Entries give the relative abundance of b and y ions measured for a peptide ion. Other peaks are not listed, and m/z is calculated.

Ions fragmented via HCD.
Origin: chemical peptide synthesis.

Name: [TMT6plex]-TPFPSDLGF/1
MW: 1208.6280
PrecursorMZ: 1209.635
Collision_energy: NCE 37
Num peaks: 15
166.086 2 y(1)
223.108 6 y(2)
331.218 100 b(1)
336.192 2 y(3)
428.271 5 b(2)
451.219 2 y(4)
575.339 56 b(3)
635.304 39 y(6)
672.392 2 b(4)
759.424 5 b(5)
782.372 8 y(7)
874.451 50 b(6)
879.425 8 y(8)
987.535 3 b(7)
1044.556 2 b(8)

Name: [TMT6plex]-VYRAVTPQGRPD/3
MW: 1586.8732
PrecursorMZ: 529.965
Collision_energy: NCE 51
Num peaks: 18
231.098 97 y(2)
324.705 39 b(3)(2+)
329.239 100 b(1)
360.224 6 b(4)(2+)
387.199 4 y(3)
409.758 7 b(5)(2+)
444.220 25 y(4)
460.282 16 b(6)(2+)
492.302 55 b(2)
572.279 19 y(5)
572.837 4 b(8)(2+)
601.348 4 b(9)(2+)
648.403 7 b(3)
669.331 57 y(6)
719.440 9 b(4)
770.379 13 y(7)
869.448 10 y(8)
940.485 13 y(9)

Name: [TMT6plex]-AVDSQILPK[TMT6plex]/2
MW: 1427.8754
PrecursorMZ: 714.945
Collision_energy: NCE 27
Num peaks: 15
301.207 13 b(1)
376.276 6 y(1)
400.276 14 b(2)
473.328 100 y(2)
515.303 55 b(3)
586.413 26 y(3)
602.335 6 b(4)
699.497 11 y(4)
730.393 20 b(5)
827.555 4 y(5)
843.477 29 b(6)
914.587 29 y(6)
956.561 54 b(7)
1029.614 10 y(7)
1128.683 6 y(8)

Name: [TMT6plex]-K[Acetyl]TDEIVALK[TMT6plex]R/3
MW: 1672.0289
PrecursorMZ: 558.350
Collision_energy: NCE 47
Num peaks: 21
175.119 67 y(1)
308.679 5 b(3)(2+)
358.753 8 y(4)(2+)
400.276 49 b(1)
408.287 4 y(5)(2+)
464.829 16 y(6)(2+)
501.323 12 b(2)
529.350 22 y(7)(2+)
532.377 4 y(2)
616.350 89 b(3)
637.388 7 y(9)(2+)
716.498 15 y(4)
745.393 100 b(4)
749.966 5 b(9)(2+)
815.566 10 y(5)
858.477 24 b(5)
928.651 4 y(6)
957.545 11 b(6)
1028.583 9 b(7)
1057.693 8 y(7)
1273.768 14 y(9)

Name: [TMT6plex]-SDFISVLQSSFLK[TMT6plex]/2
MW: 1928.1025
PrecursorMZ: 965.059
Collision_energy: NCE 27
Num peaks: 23
317.202 13 b(1)
376.276 75 y(1)
432.229 100 b(2)
489.360 27 y(2)
579.298 33 b(3)
636.428 14 y(3)
692.382 55 b(4)
723.460 18 y(4)
779.414 27 b(5)
810.492 35 y(5)
878.482 43 b(6)
938.551 35 y(6)
991.566 31 b(7)
1051.635 35 y(7)
1119.625 19 b(8)
1150.703 11 y(8)
1206.657 7 b(9)
1237.735 27 y(9)
1293.689 4 b(10)
1350.819 5 y(10)
1440.757 4 b(11)
1497.888 13 y(11)
1553.841 9 b(12)

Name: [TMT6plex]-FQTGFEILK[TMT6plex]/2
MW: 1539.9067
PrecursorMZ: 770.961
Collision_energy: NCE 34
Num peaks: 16
376.276 100 y(1)
377.239 68 b(1)
489.360 56 y(2)
505.297 61 b(2)
602.444 41 y(3)
606.345 36 b(3)
663.366 21 b(4)
731.486 27 y(4)
810.435 22 b(5)
878.555 15 y(5)
935.576 45 y(6)
939.477 51 b(6)
1036.624 40 y(7)
1052.561 32 b(7)
1164.683 27 y(8)
1165.646 40 b(8)

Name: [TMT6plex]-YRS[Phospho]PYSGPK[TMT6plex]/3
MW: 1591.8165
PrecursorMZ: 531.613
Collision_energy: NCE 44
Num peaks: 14
237.168 39 y(2)(2+)
265.679 5 y(3)(2+)
275.171 100 b(2)(2+)
358.670 38 b(3)(2+)
376.276 65 y(1)
393.234 28 b(1)
439.253 2 y(6)(2+)
473.328 76 y(2)
530.350 66 y(3)
549.335 8 b(2)
617.382 80 y(4)
780.445 13 y(5)
877.498 29 y(6)
1200.598 5 y(8)

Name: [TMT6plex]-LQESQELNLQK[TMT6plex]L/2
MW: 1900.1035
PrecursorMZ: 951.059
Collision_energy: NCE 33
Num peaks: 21
343.254 59 b(1)
471.313 41 b(2)
489.360 45 y(2)
600.355 50 b(3)
617.418 40 y(3)
687.387 20 b(4)
730.502 22 y(4)
815.446 19 b(5)
844.545 33 y(5)
885.512 100 b(11)(2+)
944.489 44 b(6)
957.629 35 y(6)
1057.573 29 b(7)
1086.672 12 y(7)
1171.616 26 b(8)
1214.731 11 y(8)
1284.700 23 b(9)
1301.763 23 y(9)
1412.758 16 b(10)
1430.805 13 y(10)
1558.864 15 y(11)

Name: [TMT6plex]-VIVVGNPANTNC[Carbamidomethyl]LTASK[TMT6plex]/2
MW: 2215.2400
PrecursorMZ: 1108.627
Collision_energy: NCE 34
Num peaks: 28
329.239 64 b(1)
376.276 23 y(1)
442.323 79 b(2)
463.308 29 y(2)
534.345 27 y(3)
541.391 100 b(3)
635.393 29 y(4)
640.460 70 b(4)
697.481 37 b(5)
703.369 9 y(11)(2+)
748.477 13 y(5)
811.524 63 b(6)
908.507 12 y(6)
979.614 10 b(8)
1022.550 16 y(7)
1093.657 6 b(9)
1123.598 14 y(8)
1194.704 3 b(10)
1237.641 16 y(9)
1308.678 9 y(10)
1405.731 52 y(11)
1468.778 3 b(12)
1519.774 7 y(12)
1576.795 26 y(13)
1581.862 3 b(13)
1675.864 10 y(14)
1774.932 5 y(15)
1888.016 4 y(16)

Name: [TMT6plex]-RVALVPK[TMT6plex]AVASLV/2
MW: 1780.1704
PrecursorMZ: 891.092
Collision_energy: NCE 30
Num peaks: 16
231.170 3 y(2)
386.271 17 b(1)
485.340 3 b(2)
611.924 17 b(7)(2+)
647.442 23 b(8)(2+)
669.461 7 b(4)
696.976 63 b(9)(2+)
732.495 70 b(10)(2+)
768.529 42 b(5)
776.011 94 b(11)(2+)
832.553 100 b(12)(2+)
1013.656 42 y(8)
1112.724 6 y(9)
1225.808 3 y(10)
1296.845 5 y(11)
1395.914 8 y(12)

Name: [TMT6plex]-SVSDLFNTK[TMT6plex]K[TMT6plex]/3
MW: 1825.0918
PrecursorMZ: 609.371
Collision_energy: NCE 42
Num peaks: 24
317.202 53 b(1)
367.270 5 y(2)(2+)
376.276 47 y(1)
416.271 22 b(2)
417.794 11 y(3)(2+)
474.816 9 y(4)(2+)
503.303 11 b(3)
548.350 10 y(5)(2+)
604.892 28 y(6)(2+)
618.330 100 b(4)
662.405 4 y(7)(2+)
705.922 12 y(8)(2+)
725.919 5 b(9)(2+)
731.414 25 b(5)
733.534 7 y(2)
755.456 7 y(9)(2+)
878.482 12 b(6)
948.624 8 y(4)
992.525 9 b(7)
1093.573 4 b(8)
1095.693 6 y(5)
1208.777 2 y(6)
1323.804 1 y(7)
1410.836 2 y(8)

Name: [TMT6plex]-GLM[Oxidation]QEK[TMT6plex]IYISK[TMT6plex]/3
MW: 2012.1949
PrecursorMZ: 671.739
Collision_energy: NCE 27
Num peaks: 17
287.192 7 b(1)
376.276 11 y(1)
400.276 7 b(2)
463.308 34 y(2)
576.392 41 y(3)
581.339 36 b(6)(2+)
605.402 45 y(6)(2+)
637.881 100 b(7)(2+)
669.924 12 y(7)(2+)
719.412 32 b(8)(2+)
733.953 11 y(8)(2+)
739.455 42 y(4)
775.954 35 b(9)(2+)
804.412 14 b(5)
807.470 9 y(9)(2+)
819.470 14 b(10)(2+)
852.539 16 y(5)